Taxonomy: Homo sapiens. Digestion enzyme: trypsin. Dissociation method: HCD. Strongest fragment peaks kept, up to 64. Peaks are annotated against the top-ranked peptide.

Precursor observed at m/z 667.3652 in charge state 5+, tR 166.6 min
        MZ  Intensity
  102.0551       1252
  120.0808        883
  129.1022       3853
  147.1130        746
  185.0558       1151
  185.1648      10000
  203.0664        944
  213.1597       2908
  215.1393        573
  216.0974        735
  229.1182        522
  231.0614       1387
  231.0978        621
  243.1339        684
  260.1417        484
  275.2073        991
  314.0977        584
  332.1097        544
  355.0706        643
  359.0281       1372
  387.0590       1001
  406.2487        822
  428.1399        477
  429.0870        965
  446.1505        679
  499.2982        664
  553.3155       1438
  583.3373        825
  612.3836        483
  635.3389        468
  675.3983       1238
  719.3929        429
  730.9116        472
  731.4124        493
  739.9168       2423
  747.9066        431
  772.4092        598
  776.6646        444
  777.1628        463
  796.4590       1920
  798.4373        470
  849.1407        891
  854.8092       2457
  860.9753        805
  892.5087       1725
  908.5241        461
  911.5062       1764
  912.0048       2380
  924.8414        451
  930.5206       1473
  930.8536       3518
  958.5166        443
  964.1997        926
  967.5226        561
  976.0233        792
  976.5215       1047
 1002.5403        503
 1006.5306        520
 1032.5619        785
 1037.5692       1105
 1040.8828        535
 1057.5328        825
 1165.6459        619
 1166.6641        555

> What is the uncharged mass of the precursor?
With 1.00728 as the proton mass, (m/z − 1.00728) × 5 = 3331.790 Da.

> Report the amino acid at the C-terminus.
Lysine [K].

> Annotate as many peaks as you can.
y1 +K 147.1130 | y2 +K 275.2073 | y3 +M 406.2487 | y4 +F 553.3155 | y7 +ELL 908.5241 | y8 +E 1037.5692 | y9 +K 1165.6459 | y9^2 583.3373 | y11^2 +AL 675.3983 | y12^2 +E 739.9168 | y13^2 +I 796.4590 | y14^2 +E 860.9753 | y15^2 +T 911.5062 | y16^2 +E 976.0233 | y17^2 +L 1032.5619 | y18^3 +Q 731.4124 | y21^3 +TRL 854.8092 | y22^3 +I 892.5087 | y23^3 +N 930.5206 | y24^3 +T 964.1997 | y25^3 +D 1002.5403 | y26^3 +D 1040.8828 | b2 +VI 213.1597 | b11^2 635.3389 | b25^3 976.5215 | y1-18 129.1022 | y12-18^2 730.9116 | y16-17^2 967.5226 | b13-17^2 747.9066 | a2 185.1648 | internal-DD-28 203.0664 | internal-IT 215.1393 | internal-TN 216.0974 | internal-ID 229.1182 | internal-DD 231.0614 | internal-ET 231.0978 | internal-LE 243.1339 | internal-MK 260.1417 | internal-DDT-18 314.0977 | internal-DDT 332.1097 | internal-DDTN 446.1505 | internal-TRLQ 499.2982 | Imm-E 102.0551 | Imm-F 120.0808 | y15^2 M+1 912.0048 | y23^3 M+1 930.8536

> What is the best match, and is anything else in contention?
- VIDDTNITRLQLETEIEALKEELLFMKK (near certain)

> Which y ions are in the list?
y1, y2, y3, y4, y7, y8, y9, y11, y12, y13, y14, y15, y16, y17, y18, y21, y22, y23, y24, y25 and y26.

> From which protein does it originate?
Keratin, type I cytoskeletal 18 (KRT18, P05783), residues 188 to 215.